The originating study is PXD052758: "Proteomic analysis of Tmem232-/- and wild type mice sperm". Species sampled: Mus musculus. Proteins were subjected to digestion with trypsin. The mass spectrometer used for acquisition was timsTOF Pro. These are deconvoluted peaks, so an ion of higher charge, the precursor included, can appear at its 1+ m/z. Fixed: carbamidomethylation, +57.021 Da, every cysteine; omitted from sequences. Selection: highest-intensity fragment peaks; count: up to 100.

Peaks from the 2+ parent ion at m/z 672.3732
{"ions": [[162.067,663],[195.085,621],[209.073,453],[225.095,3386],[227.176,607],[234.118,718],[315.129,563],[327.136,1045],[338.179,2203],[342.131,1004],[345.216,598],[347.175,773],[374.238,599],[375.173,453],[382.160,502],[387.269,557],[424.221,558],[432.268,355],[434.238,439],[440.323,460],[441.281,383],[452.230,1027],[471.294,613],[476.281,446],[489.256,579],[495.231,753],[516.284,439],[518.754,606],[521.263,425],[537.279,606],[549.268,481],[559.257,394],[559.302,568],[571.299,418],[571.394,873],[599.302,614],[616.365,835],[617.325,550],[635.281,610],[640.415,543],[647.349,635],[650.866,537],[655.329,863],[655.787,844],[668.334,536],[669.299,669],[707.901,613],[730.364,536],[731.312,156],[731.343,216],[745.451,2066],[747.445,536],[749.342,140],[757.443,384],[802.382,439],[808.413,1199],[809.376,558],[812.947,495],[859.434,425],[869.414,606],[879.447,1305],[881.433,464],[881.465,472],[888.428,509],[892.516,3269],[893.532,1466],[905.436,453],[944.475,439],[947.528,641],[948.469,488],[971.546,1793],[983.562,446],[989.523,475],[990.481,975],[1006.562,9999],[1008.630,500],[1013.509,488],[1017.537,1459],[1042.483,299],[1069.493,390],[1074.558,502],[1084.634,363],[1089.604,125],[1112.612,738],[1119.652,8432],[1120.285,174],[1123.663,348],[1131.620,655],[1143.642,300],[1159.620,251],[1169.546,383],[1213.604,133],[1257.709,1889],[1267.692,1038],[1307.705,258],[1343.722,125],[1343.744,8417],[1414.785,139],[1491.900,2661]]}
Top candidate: SHLNFSSLLIGR, probability 99%
Modified residues: none
Theoretical neutral mass: 1342.7357 Da
Intensity explained: 47%
Backbone bonds with an ion: 6 of 11
Species: Mus musculus
Observed mass: 1342.732 Da
Residues whose order the peaks leave open: S1-H2, G11-R12
Peaks accounted for: 1006.562 y9, 1119.652 y10, 1343.744 precursor, 225.095 b2, 892.516 y8, 338.179 b3, 745.451 y7, 452.230 b4, 571.394 y5, 1112.612 b10, 669.299 b6-NH3, 599.302 b5, 869.414 b8-NH3, 640.415 y6-H2O, 989.523 y9-NH3, 571.299 a5, 441.281 y4-NH3